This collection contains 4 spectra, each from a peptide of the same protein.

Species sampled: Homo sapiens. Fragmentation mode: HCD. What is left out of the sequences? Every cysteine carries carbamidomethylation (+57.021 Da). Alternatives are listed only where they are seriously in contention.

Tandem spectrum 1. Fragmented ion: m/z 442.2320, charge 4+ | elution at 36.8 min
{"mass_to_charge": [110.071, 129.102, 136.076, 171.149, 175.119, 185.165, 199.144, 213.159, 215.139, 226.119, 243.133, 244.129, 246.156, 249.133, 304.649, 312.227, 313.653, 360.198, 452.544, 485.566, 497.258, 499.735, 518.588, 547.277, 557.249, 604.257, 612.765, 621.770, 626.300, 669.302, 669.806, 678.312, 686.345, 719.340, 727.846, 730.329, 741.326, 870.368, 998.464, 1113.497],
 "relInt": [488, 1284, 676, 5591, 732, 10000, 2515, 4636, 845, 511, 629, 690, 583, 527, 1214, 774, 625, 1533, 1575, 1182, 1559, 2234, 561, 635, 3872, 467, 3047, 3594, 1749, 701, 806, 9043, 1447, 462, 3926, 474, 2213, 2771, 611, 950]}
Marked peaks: 175.119 y1; 246.156 y2; 360.198 y3; 497.258 y4; 249.133 y4²⁺; 626.300 y5; 313.653 y5²⁺; 741.326 y6; 870.368 y7; 998.464 y8; 499.735 y8²⁺; 1113.497 y9; 557.249 y9²⁺; 621.770 y10²⁺; 678.312 y11²⁺; 452.544 y11³⁺; 727.846 y12²⁺; 485.566 y12³⁺; 518.588 y13³⁺; 213.159 b2; 312.227 b3; 304.649 y5-H2O²⁺; 612.765 y10-H2O²⁺; 669.302 y11-H2O²⁺; 719.340 y12-NH3²⁺; 185.165 a2; 171.149 internal VV-CO; 199.144 internal VV; 215.139 internal LE-CO; 243.133 internal LE; 244.129 internal DK; 110.071 imm H; 669.806 y11-H2O²⁺ 13C
Top candidate: VLVVLEDKEDEHNAR, confident

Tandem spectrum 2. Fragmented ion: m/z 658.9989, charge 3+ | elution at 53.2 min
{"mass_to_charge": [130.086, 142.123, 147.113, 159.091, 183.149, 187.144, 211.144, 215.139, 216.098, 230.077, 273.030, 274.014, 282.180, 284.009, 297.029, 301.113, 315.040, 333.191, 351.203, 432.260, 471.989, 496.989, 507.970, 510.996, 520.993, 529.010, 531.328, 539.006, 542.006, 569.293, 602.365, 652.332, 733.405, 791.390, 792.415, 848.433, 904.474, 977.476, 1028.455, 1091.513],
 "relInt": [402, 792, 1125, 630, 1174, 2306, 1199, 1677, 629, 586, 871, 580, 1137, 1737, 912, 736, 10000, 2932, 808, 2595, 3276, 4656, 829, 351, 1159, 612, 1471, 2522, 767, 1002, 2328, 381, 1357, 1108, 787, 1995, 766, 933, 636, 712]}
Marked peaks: 147.113 y1; 333.191 y2; 432.260 y3; 531.328 y4; 602.365 y5; 733.405 y6; 848.433 y7; 977.476 y8; 1091.513 y9; 215.139 b2; 130.086 y1-NH3; 187.144 a2; 282.180 internal PLA; 569.293 internal PLASAE; 159.091 imm W
Top candidate: ITPLASAETNEDMAVVWK, confident

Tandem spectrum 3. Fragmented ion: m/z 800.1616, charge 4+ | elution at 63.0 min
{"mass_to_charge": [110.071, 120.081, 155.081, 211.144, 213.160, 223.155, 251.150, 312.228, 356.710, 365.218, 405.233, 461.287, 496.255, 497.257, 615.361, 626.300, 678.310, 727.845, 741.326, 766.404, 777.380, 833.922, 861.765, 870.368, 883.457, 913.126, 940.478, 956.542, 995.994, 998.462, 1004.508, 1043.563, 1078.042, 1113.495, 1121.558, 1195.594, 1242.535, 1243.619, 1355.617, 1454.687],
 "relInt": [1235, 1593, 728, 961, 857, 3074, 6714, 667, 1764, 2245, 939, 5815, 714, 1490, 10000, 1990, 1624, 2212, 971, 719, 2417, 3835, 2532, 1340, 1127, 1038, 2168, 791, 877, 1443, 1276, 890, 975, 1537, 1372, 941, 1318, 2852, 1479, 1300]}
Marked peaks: 497.257 y4; 626.300 y5; 741.326 y6; 870.368 y7; 998.462 y8; 1113.495 y9; 1242.535 y10; 1355.617 y11; 678.310 y11²⁺; 1454.687 y12; 727.845 y12²⁺; 777.380 y13²⁺; 833.922 y14²⁺; 883.457 y15²⁺; 940.478 y16²⁺; 1004.508 y17²⁺; 1078.042 y18²⁺; 1121.558 y19²⁺; 1243.619 y21²⁺; 861.765 y22³⁺; 913.126 y24³⁺; 251.150 b2; 461.287 b4; 615.361 b6; 356.710 b7²⁺; 405.233 b8²⁺; 956.542 b9; 1043.563 b10; 766.404 b14²⁺; 995.994 y17-NH3²⁺; 223.155 a2; 155.081 internal PG; 211.144 internal LP; 213.160 internal VL; 312.228 internal VLV; 365.218 internal PLPG; 496.255 internal PGPPF; 110.071 imm H; 120.081 imm F
Top candidate: HLPLPGPPFSFQNVLVVLEDKEDEHNAR, confident

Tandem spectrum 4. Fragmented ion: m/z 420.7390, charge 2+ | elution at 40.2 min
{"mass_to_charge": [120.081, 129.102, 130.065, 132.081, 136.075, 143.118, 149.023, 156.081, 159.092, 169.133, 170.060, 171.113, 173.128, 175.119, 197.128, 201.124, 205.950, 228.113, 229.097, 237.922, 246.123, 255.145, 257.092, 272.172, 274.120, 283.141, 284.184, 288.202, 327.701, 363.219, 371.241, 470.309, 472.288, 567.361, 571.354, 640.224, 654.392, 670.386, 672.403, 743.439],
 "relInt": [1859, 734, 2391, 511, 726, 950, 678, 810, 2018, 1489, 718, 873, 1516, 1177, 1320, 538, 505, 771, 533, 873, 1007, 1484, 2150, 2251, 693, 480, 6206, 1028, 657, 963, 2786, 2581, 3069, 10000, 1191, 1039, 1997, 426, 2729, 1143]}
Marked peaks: 175.119 y1; 272.172 y2; 371.241 y3; 470.309 y4; 567.361 y5; 284.184 y5²⁺; 654.392 y6; 327.701 y6²⁺; 274.120 b2; 255.145 y2-NH3; 246.123 a2; 169.133 internal PV-CO; 197.128 internal PV; 159.092 imm W
Top candidate: WSPVVPR, confident

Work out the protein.
KN motif and ankyrin repeat domain-containing protein 4 (KANK4, Q5T7N3).

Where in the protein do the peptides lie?
WSPVVPR (91-97), HLPLPGPPFSFQNVLVVLEDKEDEHNAR (244-271), VLVVLEDKEDEHNAR (257-271), ITPLASAETNEDMAVVWK (864-881).

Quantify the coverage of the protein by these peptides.
5% of the sequence (53 out of 995 residues).